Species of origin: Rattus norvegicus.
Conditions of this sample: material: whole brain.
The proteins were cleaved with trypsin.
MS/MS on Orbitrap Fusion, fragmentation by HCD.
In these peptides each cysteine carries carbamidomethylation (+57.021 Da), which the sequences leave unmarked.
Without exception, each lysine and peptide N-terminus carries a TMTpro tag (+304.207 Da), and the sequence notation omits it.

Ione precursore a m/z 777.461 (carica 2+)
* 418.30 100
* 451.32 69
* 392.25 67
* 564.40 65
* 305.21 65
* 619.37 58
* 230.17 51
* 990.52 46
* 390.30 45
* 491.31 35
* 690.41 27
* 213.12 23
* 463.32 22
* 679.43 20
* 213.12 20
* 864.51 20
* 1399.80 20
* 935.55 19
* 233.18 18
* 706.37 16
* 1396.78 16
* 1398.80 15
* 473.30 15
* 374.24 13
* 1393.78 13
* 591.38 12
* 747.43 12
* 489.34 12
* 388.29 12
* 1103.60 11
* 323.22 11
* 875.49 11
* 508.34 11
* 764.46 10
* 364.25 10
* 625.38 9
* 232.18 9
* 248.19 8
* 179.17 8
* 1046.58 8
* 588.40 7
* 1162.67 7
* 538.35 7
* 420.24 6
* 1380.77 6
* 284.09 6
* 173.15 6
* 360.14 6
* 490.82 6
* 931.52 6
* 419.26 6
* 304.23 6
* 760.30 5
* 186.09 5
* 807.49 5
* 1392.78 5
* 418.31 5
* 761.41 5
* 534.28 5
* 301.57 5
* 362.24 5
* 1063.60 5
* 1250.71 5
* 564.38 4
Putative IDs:
  SVQAGQDLK (0.99)
Modified residues: only the fixed ones
Formula: C55[13C]14H118N14[15N]4O21
Calculated monoisotopic mass: 1552.9070 Da
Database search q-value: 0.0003
Observed mass: 1552.907 Da
Residues whose order the peaks leave open: none
Peak labels: {"y1+": 451.32, "b1+": 392.25, "y2+": 564.40, "tag ion": 305.21, "b3+": 619.37, "b7+": 990.52, "b2+": 491.31, "b4+": 690.41, "a2+": 463.32, "y3+": 679.43, "y5+": 864.51, "y6+": 935.55, "b2-H2O+": 473.30, "a3+": 591.38, "b5+": 747.43, "b8+": 1103.60, "b6+": 875.49, "a1+": 364.25, "y7-NH3+": 1046.58, "y8+": 1162.67, "int. GQ": 186.09, "y4+": 807.49, "y7+": 1063.60}